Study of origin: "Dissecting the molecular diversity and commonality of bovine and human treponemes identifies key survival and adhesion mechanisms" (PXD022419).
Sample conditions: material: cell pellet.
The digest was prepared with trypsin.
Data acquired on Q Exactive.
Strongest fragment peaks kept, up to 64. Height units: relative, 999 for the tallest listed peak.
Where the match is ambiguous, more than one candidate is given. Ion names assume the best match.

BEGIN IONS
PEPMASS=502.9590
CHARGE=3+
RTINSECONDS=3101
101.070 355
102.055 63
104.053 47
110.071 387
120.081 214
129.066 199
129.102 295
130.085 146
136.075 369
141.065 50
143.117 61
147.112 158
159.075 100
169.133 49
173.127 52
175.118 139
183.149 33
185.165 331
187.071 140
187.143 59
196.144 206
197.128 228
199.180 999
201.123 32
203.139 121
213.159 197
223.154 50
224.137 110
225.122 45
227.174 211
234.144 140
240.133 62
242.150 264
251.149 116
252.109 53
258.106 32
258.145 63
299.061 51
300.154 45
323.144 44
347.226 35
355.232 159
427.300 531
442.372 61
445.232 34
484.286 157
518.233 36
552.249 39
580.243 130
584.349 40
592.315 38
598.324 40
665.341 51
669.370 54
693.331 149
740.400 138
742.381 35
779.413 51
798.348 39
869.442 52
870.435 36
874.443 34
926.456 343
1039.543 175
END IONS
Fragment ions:
199.180: a2
110.071: imm H
101.070: imm Q
926.456: y9
129.102: y1-H2O
227.174: b2
1039.543: y10
355.232: b3
147.112: y1
484.286: y4
130.085: y1-NH3
234.144: y2
740.400: y7
102.055: imm E
669.370: y6
869.442: y8
300.154: internal IGE
323.144: internal ANH
598.324: y5
347.226: y3
258.106: internal GEA
Match: LIQIIGEAANHLSK
Probability correct: 99%
Elemental formula: C67H115N19O20
Error: -0.9 ppm
Intensity explained: 46%